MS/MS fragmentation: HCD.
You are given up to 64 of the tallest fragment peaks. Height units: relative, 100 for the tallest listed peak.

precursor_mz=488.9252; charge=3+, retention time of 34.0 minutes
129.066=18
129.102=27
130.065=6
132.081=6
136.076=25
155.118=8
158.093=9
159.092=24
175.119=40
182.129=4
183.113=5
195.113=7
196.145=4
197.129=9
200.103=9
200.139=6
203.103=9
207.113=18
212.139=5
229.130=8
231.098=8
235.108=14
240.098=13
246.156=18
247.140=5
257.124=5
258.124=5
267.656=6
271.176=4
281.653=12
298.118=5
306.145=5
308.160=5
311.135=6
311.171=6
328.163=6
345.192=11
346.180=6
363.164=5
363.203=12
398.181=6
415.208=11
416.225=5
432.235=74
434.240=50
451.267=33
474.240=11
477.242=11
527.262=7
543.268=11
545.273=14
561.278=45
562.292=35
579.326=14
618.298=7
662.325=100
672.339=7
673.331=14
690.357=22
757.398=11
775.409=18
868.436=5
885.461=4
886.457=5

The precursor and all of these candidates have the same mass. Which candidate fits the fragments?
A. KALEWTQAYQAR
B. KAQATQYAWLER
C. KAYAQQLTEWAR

Final answer: C, KAYAQQLTEWAR.

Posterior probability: 99%
Ions assigned: y5 662.325, y3 432.235, b4 434.240, y4 561.278, y1 175.119, Y immonium 136.076, W immonium 159.092, b6 690.357, y6 775.409, internal AY-28 207.113, y2 246.156, internal AY 235.108, b5-17 545.273, b6-17 673.331, b3 363.203, b5(2+) 281.653, b3-18 345.192, y3-17 415.208, y4-18 543.268, y6-18 757.398, y1-17 158.093, internal AQ 200.103, internal TE-28 203.103, y2-17 229.130, internal TE 231.098, b2 200.139, internal AQQ 328.163, internal YAQ 363.164, internal WA 258.124, y7-18 M+1 886.457, b2-17 183.113, internal AYA 306.145, b4-18 416.225, internal QQ 257.124, y7-18 885.461, b2-18 182.129